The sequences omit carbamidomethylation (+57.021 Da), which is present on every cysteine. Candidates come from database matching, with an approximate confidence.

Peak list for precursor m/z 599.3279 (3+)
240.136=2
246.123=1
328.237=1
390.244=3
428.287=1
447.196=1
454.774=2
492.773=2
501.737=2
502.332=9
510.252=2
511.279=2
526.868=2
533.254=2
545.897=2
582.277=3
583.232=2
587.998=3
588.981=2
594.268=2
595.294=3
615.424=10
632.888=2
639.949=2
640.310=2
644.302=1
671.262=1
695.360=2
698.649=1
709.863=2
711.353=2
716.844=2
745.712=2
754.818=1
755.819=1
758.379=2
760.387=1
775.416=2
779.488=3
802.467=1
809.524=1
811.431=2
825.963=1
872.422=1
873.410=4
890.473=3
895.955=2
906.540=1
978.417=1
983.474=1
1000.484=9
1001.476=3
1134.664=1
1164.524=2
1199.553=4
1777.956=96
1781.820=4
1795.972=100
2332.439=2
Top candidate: QPEHLGLDQYIIK(+86.04)R [40%]
Observed mass: 1794.962 Da
Interpreted peaks:
y3	502.332
y7^2	511.279
b10-18^2	582.277
y4	615.424
b12-18^2	695.360
b7-17	758.379
b7	775.416
b13^2	811.431
b8-18	872.422
b8-17	873.410
y6	906.540
b9-18	1000.484
b9-17	1001.476
y8	1134.664
b10-17	1164.524
precursor	1795.972

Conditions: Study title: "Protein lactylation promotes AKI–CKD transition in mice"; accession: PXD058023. The biological material was derived from Mus musculus. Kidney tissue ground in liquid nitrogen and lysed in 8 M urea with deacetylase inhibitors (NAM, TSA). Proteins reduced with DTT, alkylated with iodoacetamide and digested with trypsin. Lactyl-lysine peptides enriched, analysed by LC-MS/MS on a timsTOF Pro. Conditions of this sample: material: kidney. Proteins were proteolysed with trypsin. Note that the instrument was timsTOF Pro. Charge deconvolution was applied to those fragments whose charge was readable.